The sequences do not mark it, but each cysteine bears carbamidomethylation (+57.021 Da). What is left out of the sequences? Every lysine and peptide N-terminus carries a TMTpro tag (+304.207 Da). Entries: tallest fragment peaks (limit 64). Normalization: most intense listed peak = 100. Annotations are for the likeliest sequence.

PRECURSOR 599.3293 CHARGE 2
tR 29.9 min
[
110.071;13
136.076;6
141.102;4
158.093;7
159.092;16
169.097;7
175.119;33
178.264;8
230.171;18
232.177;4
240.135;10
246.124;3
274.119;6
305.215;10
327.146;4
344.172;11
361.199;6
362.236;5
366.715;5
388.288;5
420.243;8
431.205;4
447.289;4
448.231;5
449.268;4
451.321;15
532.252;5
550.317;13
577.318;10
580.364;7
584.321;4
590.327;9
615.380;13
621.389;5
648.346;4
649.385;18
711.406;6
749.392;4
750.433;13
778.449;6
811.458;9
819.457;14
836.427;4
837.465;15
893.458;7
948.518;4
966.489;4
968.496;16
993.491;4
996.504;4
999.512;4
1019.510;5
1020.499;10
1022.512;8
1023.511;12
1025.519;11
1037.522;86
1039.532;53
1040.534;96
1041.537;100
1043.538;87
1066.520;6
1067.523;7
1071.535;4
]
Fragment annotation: y1-NH3 = 158.09 | W immonium = 159.09 | y1 = 175.12 | cleaved tag = 305.22 | y2-NH3 = 344.17 | y2 = 361.20 | b1 = 362.24 | y3-NH3 = 431.21 | y3 = 448.23 | b2 = 449.27 | y4-NH3 = 532.25 | b3 = 550.32 | prec-H2O++ = 590.33 | a4 = 621.39 | y5 = 648.35 | b4 = 649.39 | y6 = 749.39 | b5 = 750.43 | b6-H2O = 819.46 | y7 = 836.43 | b6 = 837.47
ID: GSTVTSWR [0.99]
PTMs: only the fixed ones; Elemental formula: C46[13C]7H85N13[15N]2O16; Calculated mass: 1196.6474 Da; Intensity explained: 22%; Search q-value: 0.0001; Measured neutral mass: 1196.644 Da; Residues whose order the peaks leave open: none

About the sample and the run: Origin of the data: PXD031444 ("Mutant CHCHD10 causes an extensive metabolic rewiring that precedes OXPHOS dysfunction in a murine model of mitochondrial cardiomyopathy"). The material is from Mus musculus. Sample details: material: heart. The proteins had been digested by trypsin. Which instrument and fragmentation? Orbitrap Fusion Lumos and HCD.